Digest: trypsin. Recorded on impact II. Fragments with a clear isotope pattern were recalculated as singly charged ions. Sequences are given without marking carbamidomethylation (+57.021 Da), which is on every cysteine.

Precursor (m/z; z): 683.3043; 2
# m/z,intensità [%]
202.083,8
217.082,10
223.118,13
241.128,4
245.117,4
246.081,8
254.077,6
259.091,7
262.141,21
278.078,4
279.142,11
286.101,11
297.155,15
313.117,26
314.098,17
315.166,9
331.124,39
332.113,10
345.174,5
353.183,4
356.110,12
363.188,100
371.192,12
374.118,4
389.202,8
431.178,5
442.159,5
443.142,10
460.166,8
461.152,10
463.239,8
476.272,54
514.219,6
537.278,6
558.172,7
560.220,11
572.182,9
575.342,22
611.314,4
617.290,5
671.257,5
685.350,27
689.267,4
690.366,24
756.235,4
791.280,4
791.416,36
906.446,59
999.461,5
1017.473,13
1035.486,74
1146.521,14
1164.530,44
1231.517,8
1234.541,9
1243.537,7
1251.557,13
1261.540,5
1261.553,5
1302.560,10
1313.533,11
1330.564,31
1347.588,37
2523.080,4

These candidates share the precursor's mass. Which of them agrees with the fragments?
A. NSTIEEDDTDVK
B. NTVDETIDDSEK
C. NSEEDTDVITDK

Answer: C, NSEEDTDVITDK. Ion matches (b and y): 3 for A, 3 for B and 14 for C.

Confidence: confident
Matched peaks: 262.141: y2; 363.188: y3; 476.272: y4; 575.342: y5; 690.366: y6; 791.416: y7; 906.446: y8; 1035.486: y9; 1164.530: y10; 1251.557: y11; 202.083: b2; 331.124: b3; 460.166: b4; 791.280: b7; 245.117: y2-NH3; 345.174: y3-H2O; 1017.473: y9-H2O; 1146.521: y10-H2O; 1234.541: y11-NH3; 617.290: y11-H2O^2+; 313.117: b3-H2O; 314.098: b3-NH3; 442.159: b4-H2O; 443.142: b4-NH3; 558.172: b5-NH3; 217.082: internal-SE; 259.091: internal-EE; 356.110: internal-EED-H2O; 374.118: internal-EED; 431.178: internal-DTDV; 461.152: internal-SEED